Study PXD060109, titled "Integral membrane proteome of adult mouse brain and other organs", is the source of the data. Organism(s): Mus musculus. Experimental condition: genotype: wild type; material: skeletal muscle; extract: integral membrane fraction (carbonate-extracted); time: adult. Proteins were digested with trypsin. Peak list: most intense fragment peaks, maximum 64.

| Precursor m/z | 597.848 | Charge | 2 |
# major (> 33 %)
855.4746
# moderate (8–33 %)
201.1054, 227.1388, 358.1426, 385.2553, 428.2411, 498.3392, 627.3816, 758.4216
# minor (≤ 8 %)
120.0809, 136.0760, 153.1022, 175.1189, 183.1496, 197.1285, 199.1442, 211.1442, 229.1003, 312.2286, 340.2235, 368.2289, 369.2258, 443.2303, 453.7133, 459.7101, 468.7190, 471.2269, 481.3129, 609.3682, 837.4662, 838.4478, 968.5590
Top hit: [Formyl]-VVLPMELPIR (probable)
Calculated monoisotopic mass: 1193.6842 Da
Intensity explained: 94%
Measured neutral mass: 1193.681 Da
Order taken from the database: V1-V2, P8-I9
Fragment matches: 175.1189 = y1 | 183.1496 = int LP-CO | 199.1442 = a2 | 201.1054 = int PM-CO | 211.1442 = int LP | 227.1388 = b2 | 229.1003 = int PM | 312.2286 = a3 | 340.2235 = b3 | 358.1426 = int PME | 368.2289 = y3-NH3 | 385.2553 = y3 | 428.2411 = y7 2+ | 471.2269 = int LPME | 481.3129 = y4-NH3 | 498.3392 = y4 | 609.3682 = y5-H2O | 627.3816 = y5 | 758.4216 = y6 | 837.4662 = y7-H2O | 838.4478 = y7-NH3 | 855.4746 = y7 | 968.5590 = y8